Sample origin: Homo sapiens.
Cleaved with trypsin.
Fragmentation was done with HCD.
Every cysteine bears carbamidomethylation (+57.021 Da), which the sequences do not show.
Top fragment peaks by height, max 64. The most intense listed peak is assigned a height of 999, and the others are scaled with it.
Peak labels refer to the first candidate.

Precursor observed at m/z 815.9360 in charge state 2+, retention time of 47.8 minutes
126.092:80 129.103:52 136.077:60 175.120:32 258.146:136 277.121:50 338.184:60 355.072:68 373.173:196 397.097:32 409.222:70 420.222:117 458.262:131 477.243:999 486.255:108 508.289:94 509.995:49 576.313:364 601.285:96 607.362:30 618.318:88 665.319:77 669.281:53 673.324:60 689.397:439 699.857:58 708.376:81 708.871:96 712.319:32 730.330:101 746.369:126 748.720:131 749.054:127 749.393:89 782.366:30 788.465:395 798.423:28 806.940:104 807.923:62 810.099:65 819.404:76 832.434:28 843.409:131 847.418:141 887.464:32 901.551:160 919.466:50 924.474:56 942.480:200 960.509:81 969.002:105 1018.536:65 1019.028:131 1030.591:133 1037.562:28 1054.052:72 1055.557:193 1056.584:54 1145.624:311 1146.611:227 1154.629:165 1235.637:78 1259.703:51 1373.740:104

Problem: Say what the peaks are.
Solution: 175.120 = y1 +R, 420.222 = y4 +GST, 477.243 = y5 +G, 576.313 = y6 +V, 689.397 = y7 +L, 788.465 = y8 +V, 901.551 = y9 +I, 1030.591 = y10 +E, 1145.624 = y11 +D, 1373.740 = y13 +DI, 258.146 = b2 +(+42.01)-KS, 373.173 = b3 +D, 486.255 = b4 +I, 601.285 = b5 +D, 730.330 = b6 +E, 843.409 = b7 +I, 942.480 = b8 +V, 1055.557 = b9 +L, 1154.629 = b10 +V, 712.319 = b6-H2O, 924.474 = b8-H2O, 1037.562 = b9-H2O, 458.262 = a4, 806.940 = precursor-H2O 2+

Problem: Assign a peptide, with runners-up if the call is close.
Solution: (+42.01)-KSDIDEIVLVGGSTR [very strong, 99%]

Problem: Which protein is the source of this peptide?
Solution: Endoplasmic reticulum chaperone BiP (HSPA5, P11021), residues 353 to 367.

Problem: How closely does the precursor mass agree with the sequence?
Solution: The expected m/z is 815.9360, making the error +0.1 ppm.

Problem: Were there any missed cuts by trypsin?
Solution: It contains 1, located after K1.